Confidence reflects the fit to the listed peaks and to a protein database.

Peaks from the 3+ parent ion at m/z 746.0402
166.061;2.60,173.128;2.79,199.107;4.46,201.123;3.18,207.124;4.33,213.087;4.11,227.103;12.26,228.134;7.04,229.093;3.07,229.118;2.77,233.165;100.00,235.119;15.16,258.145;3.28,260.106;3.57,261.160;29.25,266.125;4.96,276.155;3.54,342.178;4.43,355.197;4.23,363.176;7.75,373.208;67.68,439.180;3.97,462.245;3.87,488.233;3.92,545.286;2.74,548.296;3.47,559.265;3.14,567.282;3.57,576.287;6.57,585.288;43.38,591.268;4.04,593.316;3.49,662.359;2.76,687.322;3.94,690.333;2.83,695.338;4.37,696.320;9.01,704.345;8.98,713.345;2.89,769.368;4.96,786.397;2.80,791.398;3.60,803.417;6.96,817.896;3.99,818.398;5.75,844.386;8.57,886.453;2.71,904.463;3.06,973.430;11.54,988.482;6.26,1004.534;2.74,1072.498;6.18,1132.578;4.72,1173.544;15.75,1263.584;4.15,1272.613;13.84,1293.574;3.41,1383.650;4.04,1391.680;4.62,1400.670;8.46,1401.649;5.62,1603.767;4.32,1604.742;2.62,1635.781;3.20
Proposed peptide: FILNNPHQVTVEMQPDPEK (99%)
Molecular formula: C99H154N26O31S
Mass error: -0.3 ppm
Matched intensity: 83%
Bonds covered: 14 of 18
Protein match: Peptidase M16C associated domain-containing protein (LOC100778773, A0A0R4J2L6)
Protein positions: 552-570
Measured neutral mass: 2235.099 Da
Marked peaks: 173.128: VT-CO internal, 199.107: PE-CO internal, 201.123: VT internal, 207.124: PH-CO internal, 213.087: PD internal, 227.103: PE internal, 228.134: LN internal, 229.093: NN internal, 229.118: VE internal, 233.165: a2+, 235.119: PH internal, 258.145: y2-H2O+, 260.106: MQ internal, 261.160: b2+, 266.125: HQ internal, 276.155: y2+, 342.178: LNN internal, 355.197: y3-H2O+, 363.176: PHQ internal, 373.208: y3+, 439.180: PDPE internal, 462.245: PHQV internal, 488.233: y4+, 567.282: y5-H2O+, 585.288: y5+, 662.359: PHQVTV internal, 695.338: y6-H2O+, 696.320: y6-NH3+, 713.345: y6+, 769.368: y13++, 817.896: y14++, 818.398: y14++ 13C, 844.386: y7+, 973.430: y8+, 988.482: y17++, 1072.498: y9+, 1173.544: y10+, 1272.613: y11+, 1383.650: y12-NH3+, 1400.670: y12+

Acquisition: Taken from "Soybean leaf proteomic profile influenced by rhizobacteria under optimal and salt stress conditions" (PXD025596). Sample from Glycine max. Leaf protein extracted with a plant total protein kit after methanol/acetone washes, tryptic digestion, shotgun LC-MS/MS on Orbitrap, Mascot search against soybean RefSeq. Conditions of this sample: material: leaf; setting: growth chamber, vermiculite; time: 28 days after planting. The proteins underwent trypsin digestion. The instrument in this experiment was Q Exactive HF.